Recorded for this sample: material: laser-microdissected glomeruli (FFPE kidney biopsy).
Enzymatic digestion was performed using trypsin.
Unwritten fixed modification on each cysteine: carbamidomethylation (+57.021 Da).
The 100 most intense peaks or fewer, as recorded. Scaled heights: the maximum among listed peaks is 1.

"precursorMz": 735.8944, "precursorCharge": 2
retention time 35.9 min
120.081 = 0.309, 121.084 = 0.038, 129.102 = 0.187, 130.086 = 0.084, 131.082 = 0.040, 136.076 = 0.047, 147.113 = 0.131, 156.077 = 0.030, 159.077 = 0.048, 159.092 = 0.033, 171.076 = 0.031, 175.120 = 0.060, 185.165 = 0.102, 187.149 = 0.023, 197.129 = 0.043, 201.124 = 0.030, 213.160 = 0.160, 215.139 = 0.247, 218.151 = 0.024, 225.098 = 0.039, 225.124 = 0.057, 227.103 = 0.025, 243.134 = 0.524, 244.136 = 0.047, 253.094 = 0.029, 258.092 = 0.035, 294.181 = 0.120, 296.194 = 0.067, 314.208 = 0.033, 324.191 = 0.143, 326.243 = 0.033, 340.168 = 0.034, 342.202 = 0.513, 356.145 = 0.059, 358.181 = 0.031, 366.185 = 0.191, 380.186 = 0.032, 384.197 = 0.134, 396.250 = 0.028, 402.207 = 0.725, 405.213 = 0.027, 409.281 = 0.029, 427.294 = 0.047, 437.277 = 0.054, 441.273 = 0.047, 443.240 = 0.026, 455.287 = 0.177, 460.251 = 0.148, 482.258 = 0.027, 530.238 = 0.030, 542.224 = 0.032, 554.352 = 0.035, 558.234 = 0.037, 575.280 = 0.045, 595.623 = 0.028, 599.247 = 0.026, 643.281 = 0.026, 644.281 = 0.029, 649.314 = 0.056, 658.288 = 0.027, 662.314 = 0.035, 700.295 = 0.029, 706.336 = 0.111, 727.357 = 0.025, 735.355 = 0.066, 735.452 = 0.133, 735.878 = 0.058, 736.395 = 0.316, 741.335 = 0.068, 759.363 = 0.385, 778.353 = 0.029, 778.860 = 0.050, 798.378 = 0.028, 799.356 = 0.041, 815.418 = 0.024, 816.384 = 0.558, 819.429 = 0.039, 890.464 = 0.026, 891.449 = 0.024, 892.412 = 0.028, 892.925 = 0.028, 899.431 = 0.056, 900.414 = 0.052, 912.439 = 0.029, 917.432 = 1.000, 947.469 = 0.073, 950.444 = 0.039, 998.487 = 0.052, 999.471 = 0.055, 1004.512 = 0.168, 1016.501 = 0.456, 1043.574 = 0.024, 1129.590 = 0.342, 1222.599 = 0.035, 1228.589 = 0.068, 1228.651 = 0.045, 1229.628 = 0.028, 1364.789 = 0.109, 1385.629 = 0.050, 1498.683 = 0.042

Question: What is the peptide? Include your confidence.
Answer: ELVLVTGPSDNQAK
Confidence: very high
Other possibilities: n/a

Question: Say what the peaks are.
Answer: y9 = 917.43, y8 = 816.38, b2 = 243.13, b3 = 342.20, y10 = 1016.50, y7 = 759.36, y11 = 1129.59, a2 = 215.14, y1-H2O = 129.10, b4 = 455.29, LV internal = 213.16, y4 = 460.25, b3-H2O = 324.19, y1 = 147.11, LV-CO internal = 185.17, y1-NH3 = 130.09, b2-H2O = 225.12, y10-NH3 = 999.47, b4-H2O = 437.28, y10-H2O = 998.49, y9-NH3 = 900.41, TG internal = 159.08, b2 isotope = 244.14, a4 = 427.29, y5 = 575.28, y12 = 1228.65, y8-NH3 = 799.36, TG-CO internal = 131.08, y6 = 662.31, b5 = 554.35, LVL internal = 326.24, a3 = 314.21, y7++ = 380.19, PSDNQ internal = 542.22, y2-NH3 = 201.12, y8-H2O = 798.38, y2 = 218.15

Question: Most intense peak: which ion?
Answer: The peak at m/z 917.432 is y9: the last 9 residues (TGPSDNQAK), charge 1+.

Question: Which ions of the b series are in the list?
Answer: b2, b3, b4 and b5.